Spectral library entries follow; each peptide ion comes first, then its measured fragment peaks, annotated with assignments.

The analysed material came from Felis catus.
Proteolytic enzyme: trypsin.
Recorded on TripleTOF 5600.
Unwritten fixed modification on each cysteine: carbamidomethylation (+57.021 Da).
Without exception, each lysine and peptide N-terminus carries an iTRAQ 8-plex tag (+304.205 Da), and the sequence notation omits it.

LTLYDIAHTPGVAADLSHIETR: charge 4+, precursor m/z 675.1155
110.07 1.000 [H immonium]
130.07 0.091
136.08 0.384 [Y immonium]
139.09 0.088
143.11 0.126
155.08 0.304 [int PG]
159.09 0.195
166.10 0.108
175.12 0.279 [y1]
201.13 0.096
201.18 0.269
203.19 0.143
205.19 0.149
209.10 0.199 [int AH]
215.14 0.102 [int TL]
219.19 0.255
221.20 0.108
223.20 0.126
225.10 0.187 [int SH]
226.15 0.102
239.12 0.195 [int HT]
254.15 0.228 [int PGV]
276.17 0.489 [y2]
279.10 0.129 [int YD]
305.21 0.176 [whole tag]
323.23 0.190
338.18 0.102
405.21 0.239 [y3]
418.30 0.462 [b1]
451.31 0.330
501.33 0.126 [b2-H2O]
518.29 0.395 [y4]
519.33 0.165
519.35 0.202 [b2]
632.40 0.149
632.43 0.235 [b3]
655.35 0.236 [y5]
655.37 0.225
655.37 0.110
683.35 0.105 [y13 2+]
742.37 0.346
742.40 0.216 [y6]
744.41 0.097
795.48 0.102
855.44 0.146
855.47 0.258 [y7]
910.49 0.365
910.53 0.327 [b5]
910.56 0.123
911.51 0.340
970.50 0.216 [y8]
1023.55 0.104
1023.59 0.134 [b6]
1041.53 0.205 [y9]
1094.56 0.090 [y10-H2O]
1094.60 0.117
1094.64 0.390 [b7]
1095.66 0.093
1112.54 0.134
1112.59 0.187 [y10]
1231.69 0.133 [b8]
1332.73 0.102 [b9]
1365.70 0.154 [y13]
1466.75 0.090 [y14]
Probability: 99%

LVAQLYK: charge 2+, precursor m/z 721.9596
110.07 0.083
136.07 0.145 [Y immonium]
139.09 0.106
141.09 0.071
143.10 0.071
143.11 0.134
145.10 0.115
145.11 0.061
147.11 0.085
149.11 0.079
159.10 0.044
160.09 0.044
162.09 0.042
163.10 0.050
175.12 0.056
201.18 0.275
203.18 0.153
205.19 0.140
219.19 0.224
221.19 0.104
223.20 0.108
304.23 0.044
305.21 0.207
323.22 0.062
362.23 0.041
390.31 0.073 [a1]
404.28 0.100
418.29 0.698 [b1]
451.29 0.052
451.32 0.346 [y1]
489.36 0.054 [a2]
517.36 0.311 [b2]
517.38 0.050
538.34 0.054
588.39 0.109
588.42 0.083
614.38 0.131 [y2]
622.36 0.052
716.45 0.125 [b4]
716.48 0.083
829.51 0.069
829.54 0.083 [b5]
829.56 0.075
855.53 0.045 [y4]
926.54 0.121
926.58 0.075 [y5]
927.60 0.042
992.53 0.043
992.63 0.058
1010.62 0.046
1025.61 0.128
1025.64 0.142 [y6]
1039.57 0.043
1138.66 0.071
1138.70 0.259
1138.74 0.211
1220.73 0.054
1222.72 0.063
1224.76 0.060
1298.82 0.041
1299.85 0.048
1425.86 0.053
1442.90 1.000
1443.85 0.210
Probability: 99%

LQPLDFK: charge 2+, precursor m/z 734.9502
110.07 0.042
136.08 0.064
139.08 0.063
141.09 0.104
143.10 0.190
145.10 0.185
147.11 0.078
149.12 0.083
159.10 0.051
161.11 0.048
163.11 0.059
175.12 0.040
201.18 0.299
203.18 0.131
205.19 0.126
219.19 0.262
221.19 0.122
223.20 0.089
233.17 0.054
304.23 0.073
305.21 0.231
390.30 0.119 [a1]
406.26 0.038
418.30 0.869 [b1]
433.27 0.063
451.31 0.201 [y1]
451.33 0.068
452.33 0.061
534.32 0.048
546.34 0.188
546.36 0.150 [b2]
564.40 0.036
565.41 0.053
598.37 0.084
598.40 0.120 [y2]
619.34 0.061
689.34 0.036
705.38 0.041
871.52 0.125 [b5]
923.53 0.094
923.55 0.123 [y5]
924.58 0.054
1019.61 0.041
1033.62 0.048 [y6-H2O]
1034.56 0.052
1034.60 0.058 [y6-NH3]
1036.58 0.049
1050.62 0.040
1050.65 0.041
1051.57 0.036
1051.61 0.124 [y6]
1051.64 0.142
1051.66 0.096
1164.65 0.104
1164.69 0.088
1164.73 0.083
1165.64 0.041
1165.71 0.122
1166.69 0.048
1249.69 0.042
1251.70 0.042
1323.80 0.046
1468.91 1.000 [precursor]
1470.86 0.081
Probability: 90%

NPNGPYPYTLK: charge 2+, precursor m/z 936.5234
126.05 0.084
138.05 0.360
143.11 0.221
145.10 0.136
145.11 0.091
147.11 0.106
149.11 0.076
168.07 0.091
186.07 0.160
201.18 0.200
203.18 0.129
204.09 0.306
205.19 0.117
219.19 0.167
223.20 0.091
233.13 0.080
305.21 0.154
391.24 0.080
391.26 0.093 [a1]
404.29 0.078
418.25 0.098
419.25 0.932
419.26 1.000 [b1]
451.32 0.238 [y1]
451.33 0.114
516.30 0.085 [b2]
529.24 0.114 [int PNGPY]
564.40 0.121 [y2]
630.34 0.129 [b3]
630.36 0.106
636.35 0.068
665.45 0.120 [y3]
687.35 0.129
687.38 0.098 [b4]
687.43 0.123
749.37 0.082
806.44 0.068
919.52 0.091
925.52 0.100
925.58 0.136 [y5]
926.57 0.144
927.52 0.144 [precursor-H2O 2+]
928.04 0.083
928.49 0.091
929.01 0.076
930.47 0.138 [b6-NH3]
934.46 0.078
947.48 0.305 [b6]
947.53 0.083
1149.61 0.138
1184.59 0.070
1186.64 0.121
1187.63 0.083
1242.69 0.098 [y8]
1243.73 0.131
1308.65 0.115 [b9]
1423.74 0.095
1453.74 0.069
1453.79 0.517 [y10]
1453.83 0.236
1453.89 0.136
1454.73 0.127
1455.86 0.101
1871.97 0.425
Probability: 99%